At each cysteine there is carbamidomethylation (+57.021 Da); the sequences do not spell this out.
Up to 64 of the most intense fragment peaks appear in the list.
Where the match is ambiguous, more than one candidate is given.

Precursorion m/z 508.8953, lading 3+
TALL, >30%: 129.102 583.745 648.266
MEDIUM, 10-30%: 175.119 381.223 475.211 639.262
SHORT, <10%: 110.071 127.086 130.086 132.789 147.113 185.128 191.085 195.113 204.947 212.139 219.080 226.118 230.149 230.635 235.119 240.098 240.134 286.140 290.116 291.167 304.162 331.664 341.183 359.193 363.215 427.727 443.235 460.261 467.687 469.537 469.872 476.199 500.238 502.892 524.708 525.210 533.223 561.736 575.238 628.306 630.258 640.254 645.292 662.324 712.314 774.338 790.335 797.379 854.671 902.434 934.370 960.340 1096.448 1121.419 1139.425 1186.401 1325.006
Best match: TKETNCESDRER
Reliability: high
Modifications: only the fixed ones | Chemical formula: C57H97N21O26S | Precursor mass error: +0.4 ppm | Share of listed intensity explained: 52% | From protein: E3 ubiquitin-protein ligase HUWE1 (HUWE1, Q7Z6Z7) | Protein's organism: Homo sapiens | Precursor neutral mass: 1523.664 Da | Order taken from the database: C6-E7, S8-D9
Peak annotations: [(175.119, "y1"), (304.162, "y2"), (460.261, "y3"), (230.635, "y3(2+)"), (662.324, "y5"), (331.664, "y5(2+)"), (476.199, "y7(2+)"), (533.223, "y8(2+)"), (583.745, "y9(2+)"), (648.266, "y10(2+)"), (712.314, "y11(2+)"), (475.211, "y11(3+)"), (230.149, "b2"), (359.193, "b3"), (443.235, "y3-NH3"), (645.292, "y5-NH3"), (774.338, "y6-NH3"), (934.370, "y7-NH3"), (467.687, "y7-NH3(2+)"), (575.238, "y9-NH3(2+)"), (639.262, "y10-H2O(2+)"), (212.139, "b2-H2O"), (341.183, "b3-H2O"), (502.892, "precursor-H2O(3+)")]

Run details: The sample was sourced from Homo sapiens. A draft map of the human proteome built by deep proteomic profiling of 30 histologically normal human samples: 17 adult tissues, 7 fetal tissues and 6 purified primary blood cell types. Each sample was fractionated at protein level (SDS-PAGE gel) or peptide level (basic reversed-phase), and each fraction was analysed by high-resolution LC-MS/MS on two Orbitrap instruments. Recorded for this sample: clinical group: histologically normal; time: adult; material: ovary; extract: SDS-PAGE gel protein fractionation; method: gel fractionation, LTQ Orbitrap Elite; fraction: 04. Protein digestion was performed with trypsin. Fragment ions were generated by HCD.